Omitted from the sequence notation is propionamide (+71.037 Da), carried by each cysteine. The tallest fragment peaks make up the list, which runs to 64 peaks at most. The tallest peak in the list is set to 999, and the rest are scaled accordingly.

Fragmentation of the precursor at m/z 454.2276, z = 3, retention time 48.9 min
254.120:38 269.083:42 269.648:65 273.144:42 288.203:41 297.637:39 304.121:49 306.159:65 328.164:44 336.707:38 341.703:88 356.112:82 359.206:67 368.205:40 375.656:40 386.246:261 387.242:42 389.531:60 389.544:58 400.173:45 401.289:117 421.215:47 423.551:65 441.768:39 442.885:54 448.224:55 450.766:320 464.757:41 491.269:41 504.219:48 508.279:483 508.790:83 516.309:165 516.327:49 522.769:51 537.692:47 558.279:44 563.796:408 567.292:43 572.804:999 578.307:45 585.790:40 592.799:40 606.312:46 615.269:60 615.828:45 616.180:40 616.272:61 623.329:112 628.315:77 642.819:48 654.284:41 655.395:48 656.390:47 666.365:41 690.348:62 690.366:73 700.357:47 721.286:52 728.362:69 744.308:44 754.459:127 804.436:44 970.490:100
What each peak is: 288.203 y2 | 336.707 y5^2 | 386.246 y6^2 | 401.289 y3 | 441.768 y7-H2O^2 | 448.224 p-H2O^3 | 450.766 y7^2 | 508.279 y8^2 | 516.309 y4 | 563.796 y9-H2O^2 | 572.804 y9^2 | 623.329 y10^2 | 655.395 y5-NH3 | 754.459 y6-NH3
Peptide: DTEDEVRDIIR
Chance of being right: 0.99
Modifications: none; Chemical formula: C55H93N17O23; Backbone bonds with an ion: 9 of 10; From protein: Ryanodine receptor 2 (RYR2, Q92736); Species: Homo sapiens

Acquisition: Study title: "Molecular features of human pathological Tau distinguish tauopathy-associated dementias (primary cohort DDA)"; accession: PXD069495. Sampled organism(s): Homo sapiens. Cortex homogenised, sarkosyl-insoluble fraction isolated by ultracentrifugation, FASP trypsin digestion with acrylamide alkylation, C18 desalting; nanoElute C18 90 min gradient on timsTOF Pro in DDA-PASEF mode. Recorded for this sample: material: cerebral cortex; clinical group: chronic traumatic encephalopathy; extract: sarkosyl-insoluble fraction. Digestion: trypsin. The instrument in this experiment was timsTOF Pro.